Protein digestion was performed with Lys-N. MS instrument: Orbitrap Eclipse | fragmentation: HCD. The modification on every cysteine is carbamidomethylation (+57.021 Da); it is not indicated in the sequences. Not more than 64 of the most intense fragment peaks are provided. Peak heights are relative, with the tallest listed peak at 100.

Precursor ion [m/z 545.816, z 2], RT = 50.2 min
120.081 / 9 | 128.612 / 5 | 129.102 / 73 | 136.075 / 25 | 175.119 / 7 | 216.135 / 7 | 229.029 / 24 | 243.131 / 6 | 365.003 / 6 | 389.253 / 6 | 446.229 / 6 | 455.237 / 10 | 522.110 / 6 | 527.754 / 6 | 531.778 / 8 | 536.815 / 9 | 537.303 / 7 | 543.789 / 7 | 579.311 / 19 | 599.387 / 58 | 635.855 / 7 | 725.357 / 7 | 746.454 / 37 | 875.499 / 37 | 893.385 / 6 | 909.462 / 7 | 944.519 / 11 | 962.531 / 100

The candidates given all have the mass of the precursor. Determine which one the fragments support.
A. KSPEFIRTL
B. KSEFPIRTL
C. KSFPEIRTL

Option B. The counts of b and y ions that match are 4 for A, 6 for B and 4 for C.

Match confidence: 99%
Annotated peaks: 962.531 (y8) | 599.387 (y5) | 746.454 (y6) | 875.499 (y7) | 944.519 (y8-H2O) | 120.081 (imm F) | 536.815 (parent-H2O²⁺) | 537.303 (parent-NH3²⁺) | 216.135 (b2) | 389.253 (y3)